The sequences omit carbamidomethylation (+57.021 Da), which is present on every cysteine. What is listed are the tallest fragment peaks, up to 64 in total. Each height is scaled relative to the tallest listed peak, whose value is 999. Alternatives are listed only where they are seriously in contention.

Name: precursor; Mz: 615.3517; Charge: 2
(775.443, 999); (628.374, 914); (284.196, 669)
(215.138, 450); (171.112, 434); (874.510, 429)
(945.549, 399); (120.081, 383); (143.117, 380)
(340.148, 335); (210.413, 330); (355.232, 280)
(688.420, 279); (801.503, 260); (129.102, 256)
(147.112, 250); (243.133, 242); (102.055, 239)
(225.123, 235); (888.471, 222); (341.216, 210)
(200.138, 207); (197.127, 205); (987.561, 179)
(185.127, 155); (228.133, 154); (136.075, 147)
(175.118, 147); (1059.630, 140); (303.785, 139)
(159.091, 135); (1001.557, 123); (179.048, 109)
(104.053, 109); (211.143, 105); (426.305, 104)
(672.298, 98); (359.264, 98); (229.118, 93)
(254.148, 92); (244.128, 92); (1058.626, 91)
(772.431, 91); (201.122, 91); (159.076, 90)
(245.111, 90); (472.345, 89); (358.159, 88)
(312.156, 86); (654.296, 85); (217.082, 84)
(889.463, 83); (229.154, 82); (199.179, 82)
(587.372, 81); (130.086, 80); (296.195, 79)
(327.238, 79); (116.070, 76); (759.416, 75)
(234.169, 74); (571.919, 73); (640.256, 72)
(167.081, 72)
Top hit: ELDALTDLLVK (99%)
Modifications: none; Formula: C55H96N12O19; Calculated mass: 1228.6915 Da; Mass error: -2.1 ppm; Intensity explained: 25%; Bond coverage: 8 of 10; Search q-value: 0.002; Precursor neutral mass: 1228.689 Da; Peptide ends: one end was not made by the enzyme; Residues whose order the peaks leave open: E1-L2, L9-V10
Peak annotations: y1 at 147.112 | y3 at 359.264 | y4 at 472.345 | y5 at 587.372 | y6 at 688.420 | y7 at 801.503 | y9 at 987.561 | b2 at 243.133 | b3 at 358.159 | y1-H2O at 129.102 | y1-NH3 at 130.086 | y2-NH3 at 229.154 | b2-H2O at 225.123 | b3-H2O at 340.148 | a1 at 102.055 | a2 at 215.138

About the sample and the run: Taxonomy: Actinia fragacea. The sample: extract: SDT buffer protein extract, trypsin digest. Proteins were proteolysed with trypsin. Data were collected with HCD fragmentation on Q Exactive HF.